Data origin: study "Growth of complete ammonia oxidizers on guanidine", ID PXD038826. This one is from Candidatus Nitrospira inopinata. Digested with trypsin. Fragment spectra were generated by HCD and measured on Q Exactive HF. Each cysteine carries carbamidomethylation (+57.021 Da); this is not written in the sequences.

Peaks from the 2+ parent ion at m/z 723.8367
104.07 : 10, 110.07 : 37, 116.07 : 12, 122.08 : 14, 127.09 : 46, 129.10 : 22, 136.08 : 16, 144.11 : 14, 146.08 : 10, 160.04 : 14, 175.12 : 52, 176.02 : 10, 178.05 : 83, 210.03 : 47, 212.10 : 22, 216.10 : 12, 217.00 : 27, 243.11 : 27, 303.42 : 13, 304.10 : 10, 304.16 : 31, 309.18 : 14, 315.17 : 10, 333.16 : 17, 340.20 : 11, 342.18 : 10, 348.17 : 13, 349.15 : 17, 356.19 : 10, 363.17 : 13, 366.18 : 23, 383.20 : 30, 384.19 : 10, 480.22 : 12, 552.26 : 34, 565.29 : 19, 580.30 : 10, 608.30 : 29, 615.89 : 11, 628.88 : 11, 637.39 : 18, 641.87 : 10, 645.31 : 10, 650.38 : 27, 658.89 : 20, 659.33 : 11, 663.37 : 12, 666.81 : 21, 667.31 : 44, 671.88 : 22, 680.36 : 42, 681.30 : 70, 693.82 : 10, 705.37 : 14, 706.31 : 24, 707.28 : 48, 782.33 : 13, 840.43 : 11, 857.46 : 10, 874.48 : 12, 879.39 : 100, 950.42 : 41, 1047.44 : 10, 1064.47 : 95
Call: NPK[+43.0058]NAPDAYEER
ID confidence: 90%
Modifications: carbamylation on K3
Calculated monoisotopic mass: 1445.6535 Da
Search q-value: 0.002
Organism: Candidatus Nitrospira
Order not fixed by the main ion series: A8-E10
Ions assigned: 136.08 imm Y, 175.12 y1, 212.10 b2, 304.16 y2, 366.18 b3-NH3, 383.20 b3, 480.22 b4-NH3, 666.81 y11++, 667.31 y5, 782.33 y6, 879.39 y7, 950.42 y8, 1047.44 y9-NH3, 1064.47 y9